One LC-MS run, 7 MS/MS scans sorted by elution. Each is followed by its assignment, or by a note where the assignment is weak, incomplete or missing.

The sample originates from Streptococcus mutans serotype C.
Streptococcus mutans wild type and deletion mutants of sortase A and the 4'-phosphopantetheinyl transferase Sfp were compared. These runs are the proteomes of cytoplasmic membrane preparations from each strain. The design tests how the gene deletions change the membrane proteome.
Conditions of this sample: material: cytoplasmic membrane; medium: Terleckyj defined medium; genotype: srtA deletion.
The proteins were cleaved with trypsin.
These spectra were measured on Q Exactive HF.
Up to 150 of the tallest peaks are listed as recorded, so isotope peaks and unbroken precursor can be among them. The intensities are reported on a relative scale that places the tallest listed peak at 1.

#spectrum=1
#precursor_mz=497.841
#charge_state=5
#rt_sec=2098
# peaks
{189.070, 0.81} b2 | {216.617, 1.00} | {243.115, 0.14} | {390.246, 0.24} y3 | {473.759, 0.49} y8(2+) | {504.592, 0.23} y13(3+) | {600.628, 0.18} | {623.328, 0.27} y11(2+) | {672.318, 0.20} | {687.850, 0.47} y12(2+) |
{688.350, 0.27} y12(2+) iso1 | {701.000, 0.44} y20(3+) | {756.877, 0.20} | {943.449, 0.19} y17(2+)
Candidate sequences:
#1 GMVPSGASTGEHEAVELRDGDKSR (0.90)
Molecular formula: C100H165N33O39S | Species: Streptococcus mutans | Order not shown by the fragments: G1-M2, V3-P4, S5-A7, S8-E11, A14-E16, L17-D21, K22-R24

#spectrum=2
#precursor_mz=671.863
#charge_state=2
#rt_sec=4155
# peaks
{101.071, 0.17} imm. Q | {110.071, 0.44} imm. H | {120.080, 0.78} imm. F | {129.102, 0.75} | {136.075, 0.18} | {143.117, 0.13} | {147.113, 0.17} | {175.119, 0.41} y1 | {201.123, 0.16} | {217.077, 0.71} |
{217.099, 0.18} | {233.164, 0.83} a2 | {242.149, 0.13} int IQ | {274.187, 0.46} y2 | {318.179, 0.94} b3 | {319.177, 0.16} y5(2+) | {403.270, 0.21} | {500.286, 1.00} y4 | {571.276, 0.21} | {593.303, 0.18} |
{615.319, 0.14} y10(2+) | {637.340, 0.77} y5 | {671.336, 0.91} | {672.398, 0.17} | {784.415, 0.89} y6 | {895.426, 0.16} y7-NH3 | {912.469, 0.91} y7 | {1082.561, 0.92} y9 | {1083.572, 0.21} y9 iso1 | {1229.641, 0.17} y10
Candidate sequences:
#1 IFGIQFHPEVR (0.90)
Molecular formula: C64H95N17O15 | Species: Streptococcus mutans | Order not shown by the fragments: P8-E9

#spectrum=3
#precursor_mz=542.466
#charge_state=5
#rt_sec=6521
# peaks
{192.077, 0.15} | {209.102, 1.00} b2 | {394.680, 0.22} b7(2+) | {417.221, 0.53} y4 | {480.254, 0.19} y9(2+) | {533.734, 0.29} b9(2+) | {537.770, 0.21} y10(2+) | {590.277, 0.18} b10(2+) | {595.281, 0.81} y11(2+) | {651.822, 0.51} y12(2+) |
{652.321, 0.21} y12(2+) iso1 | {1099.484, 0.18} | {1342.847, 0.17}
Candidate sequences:
#1 AHPDVMHMFLQVLDDGRLTDGQGR (0.90)
Molecular formula: C115H182N36O36S2 | Species: Streptococcus mutans | Order not shown by the fragments: A1-H2, P3-H7, M8-F9, Q11-V12, G16-D20, G21-R24

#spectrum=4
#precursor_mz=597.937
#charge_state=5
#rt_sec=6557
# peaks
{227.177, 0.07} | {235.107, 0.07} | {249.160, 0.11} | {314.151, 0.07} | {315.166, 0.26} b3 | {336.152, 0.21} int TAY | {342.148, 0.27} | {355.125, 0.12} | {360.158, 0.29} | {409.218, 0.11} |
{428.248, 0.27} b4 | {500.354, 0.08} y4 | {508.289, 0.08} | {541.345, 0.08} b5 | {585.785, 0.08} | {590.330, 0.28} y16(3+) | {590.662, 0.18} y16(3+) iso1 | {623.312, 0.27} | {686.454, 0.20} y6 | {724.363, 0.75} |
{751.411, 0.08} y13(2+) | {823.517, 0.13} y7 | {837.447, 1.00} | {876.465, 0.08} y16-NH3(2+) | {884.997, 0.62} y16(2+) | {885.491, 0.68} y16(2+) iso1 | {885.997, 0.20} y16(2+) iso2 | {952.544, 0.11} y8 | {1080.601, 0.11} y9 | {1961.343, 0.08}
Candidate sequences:
#1 LSNLIEVTAYIPGIGHNLQEHSVVLIR (0.90)
Molecular formula: C135H221N37O39 | Species: Streptococcus mutans | Order not shown by the fragments: L1-N3, E6-I11, P12-I14, G15-L18, S22-V23, V24-R27

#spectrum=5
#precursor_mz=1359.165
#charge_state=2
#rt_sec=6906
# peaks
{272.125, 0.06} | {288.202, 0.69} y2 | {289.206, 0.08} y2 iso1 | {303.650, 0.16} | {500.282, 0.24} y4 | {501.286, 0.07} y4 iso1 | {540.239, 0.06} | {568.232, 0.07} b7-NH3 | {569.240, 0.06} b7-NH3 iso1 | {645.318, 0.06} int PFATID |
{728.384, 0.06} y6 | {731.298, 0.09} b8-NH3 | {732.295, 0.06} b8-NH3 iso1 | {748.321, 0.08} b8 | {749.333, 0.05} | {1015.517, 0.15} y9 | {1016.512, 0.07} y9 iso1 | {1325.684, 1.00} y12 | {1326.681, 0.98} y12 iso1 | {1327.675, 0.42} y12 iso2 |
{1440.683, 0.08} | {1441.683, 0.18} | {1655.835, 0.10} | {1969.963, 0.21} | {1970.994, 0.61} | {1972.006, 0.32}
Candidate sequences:
#1 AGAEAANYPFATIDPNVGMVEVPDIR (0.60)

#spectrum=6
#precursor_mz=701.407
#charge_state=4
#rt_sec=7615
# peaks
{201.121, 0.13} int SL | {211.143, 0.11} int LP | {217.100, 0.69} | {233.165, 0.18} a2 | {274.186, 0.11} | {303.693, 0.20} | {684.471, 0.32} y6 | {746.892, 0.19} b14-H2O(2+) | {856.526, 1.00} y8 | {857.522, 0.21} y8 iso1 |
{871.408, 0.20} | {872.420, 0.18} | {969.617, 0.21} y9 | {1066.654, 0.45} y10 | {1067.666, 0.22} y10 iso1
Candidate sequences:
#1 LFDATLKHPDLTASLLPLGDGLLLIR (0.60)

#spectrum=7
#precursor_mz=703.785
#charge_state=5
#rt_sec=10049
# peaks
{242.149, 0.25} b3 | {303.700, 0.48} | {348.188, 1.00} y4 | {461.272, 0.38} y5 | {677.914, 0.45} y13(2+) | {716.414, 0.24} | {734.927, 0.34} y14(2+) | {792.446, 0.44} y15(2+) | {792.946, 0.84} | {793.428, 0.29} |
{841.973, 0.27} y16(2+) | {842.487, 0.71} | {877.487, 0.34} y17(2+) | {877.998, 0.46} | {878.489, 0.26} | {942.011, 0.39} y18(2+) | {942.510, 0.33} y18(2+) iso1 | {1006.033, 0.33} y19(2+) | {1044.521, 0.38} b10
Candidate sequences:
#1 AVAGFLLENEIAYIQEAVDNPVRPFIAILGGSK (0.90)
Molecular formula: C162H256N40O47 | Species: Streptococcus mutans | Order not shown by the fragments: A1-A3, G4-E10, I11-I14, P21-I28, G30-K33